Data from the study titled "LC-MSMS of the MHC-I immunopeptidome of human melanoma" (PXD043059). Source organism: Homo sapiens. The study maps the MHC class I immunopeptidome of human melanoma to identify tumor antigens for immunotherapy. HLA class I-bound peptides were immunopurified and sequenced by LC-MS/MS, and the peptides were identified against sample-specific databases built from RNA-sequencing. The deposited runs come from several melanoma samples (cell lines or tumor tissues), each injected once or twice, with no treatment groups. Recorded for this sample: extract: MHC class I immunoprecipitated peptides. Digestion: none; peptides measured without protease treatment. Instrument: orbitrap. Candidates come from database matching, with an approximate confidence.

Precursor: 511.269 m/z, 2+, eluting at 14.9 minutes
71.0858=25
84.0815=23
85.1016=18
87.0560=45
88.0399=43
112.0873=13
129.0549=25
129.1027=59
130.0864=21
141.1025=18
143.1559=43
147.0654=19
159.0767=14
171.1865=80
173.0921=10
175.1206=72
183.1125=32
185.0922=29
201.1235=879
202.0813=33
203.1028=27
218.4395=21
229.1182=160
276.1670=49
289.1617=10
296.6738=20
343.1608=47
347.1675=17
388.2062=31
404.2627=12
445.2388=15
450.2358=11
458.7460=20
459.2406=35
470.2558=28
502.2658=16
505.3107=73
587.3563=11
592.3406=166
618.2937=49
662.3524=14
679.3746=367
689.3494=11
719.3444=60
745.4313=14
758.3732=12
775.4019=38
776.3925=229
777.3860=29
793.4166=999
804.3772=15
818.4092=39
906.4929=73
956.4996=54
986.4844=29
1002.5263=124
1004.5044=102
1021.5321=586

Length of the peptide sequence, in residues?
It contains 9 residues.

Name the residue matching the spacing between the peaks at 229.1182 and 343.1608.
A residue mass of 114.0429, that of asparagine (N), matches the observed gap of 114.0426.

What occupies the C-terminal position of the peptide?
Arginine, written R.

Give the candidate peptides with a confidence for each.
DINSSTKTR [very strong, 99%]

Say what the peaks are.
84.08,immonium K-NH3
87.06,immonium N
88.04,a1
112.09,immonium R-NH3
175.12,y1
201.12,a2
202.08,internal-NS
229.12,b2
276.17,y2
296.67,y5(2+)
343.16,b3
388.21,y7-H2O(2+)
404.26,y3
445.24,y8-NH3(2+)
502.27,precursor-H2O(2+)
505.31,y4
592.34,y5
662.35,y6-NH3
679.37,y6
775.40,y7-H2O
776.39,y7-NH3
793.42,y7
906.49,y8
1021.53,precursor

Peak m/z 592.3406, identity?
m/z 592.3406 is y5: the last 5 residues (STKTR), charge 1+.

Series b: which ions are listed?
b2 and b3.

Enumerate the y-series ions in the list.
y1, y2, y3, y4, y5, y6, y7 and y8.